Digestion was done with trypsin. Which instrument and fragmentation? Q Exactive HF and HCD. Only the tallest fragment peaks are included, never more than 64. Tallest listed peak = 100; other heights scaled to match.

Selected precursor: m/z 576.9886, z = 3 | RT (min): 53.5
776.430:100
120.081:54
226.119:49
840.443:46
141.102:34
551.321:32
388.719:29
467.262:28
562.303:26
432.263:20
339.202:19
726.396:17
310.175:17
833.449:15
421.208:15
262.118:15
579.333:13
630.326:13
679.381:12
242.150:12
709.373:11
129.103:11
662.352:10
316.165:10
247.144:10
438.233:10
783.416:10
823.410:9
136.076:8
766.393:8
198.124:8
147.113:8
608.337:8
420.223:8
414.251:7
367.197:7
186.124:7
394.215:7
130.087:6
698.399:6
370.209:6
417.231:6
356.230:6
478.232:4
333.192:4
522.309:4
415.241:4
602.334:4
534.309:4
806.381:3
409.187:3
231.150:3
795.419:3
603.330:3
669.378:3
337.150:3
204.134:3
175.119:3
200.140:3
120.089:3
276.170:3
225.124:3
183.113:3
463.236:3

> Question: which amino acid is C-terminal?
K, lysine.

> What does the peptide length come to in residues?
It has 13 residues.

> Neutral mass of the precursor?
With 1.00728 as the proton mass, (m/z − 1.00728) × 3 = 1727.944 Da.

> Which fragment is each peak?
147.11 y1 +K
310.18 y2 +Y
438.23 y3 +Q
551.32 y4 +I
679.38 y5 +Q
776.43 y6 +P
388.72 y6^2+
186.12 b1 +[+57.0215]-K
333.19 b2 +F
432.26 b3 +V
579.33 b4 +F
726.40 b5 +F
840.44 b6 +N
129.10 y1-H2O
130.09 y1-NH3
420.22 y3-H2O
421.21 y3-NH3
662.35 y5-NH3
316.17 b2-NH3
414.25 b3-H2O
415.24 b3-NH3
562.30 b4-NH3
709.37 b5-NH3
823.41 b6-NH3
783.42 b12-NH3^2+
698.40 a5
198.12 int PQ-CO
226.12 int PQ
242.15 int QI
247.14 int FV
262.12 int FN
339.20 int IPQ
370.21 int QIQ
394.22 int FVF
409.19 int FFN
467.26 int PQIQ
630.33 int PQIQY
120.08 imm. F
136.08 imm. Y

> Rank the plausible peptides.
[+57.0215]-KFVFFNIPQIQYK - 0.85; or K[+57.0215]FVFFNIPQIQYK - 0.05

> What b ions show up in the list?
b1, b2, b3, b4, b5 and b6.

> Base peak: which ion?
m/z 776.430 is assigned as y6, that is, the last 6 residues (PQIQYK), charge 1+.

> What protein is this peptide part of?
Small ribosomal subunit protein mS25 (MRPS25, P82663), residues 46 to 58.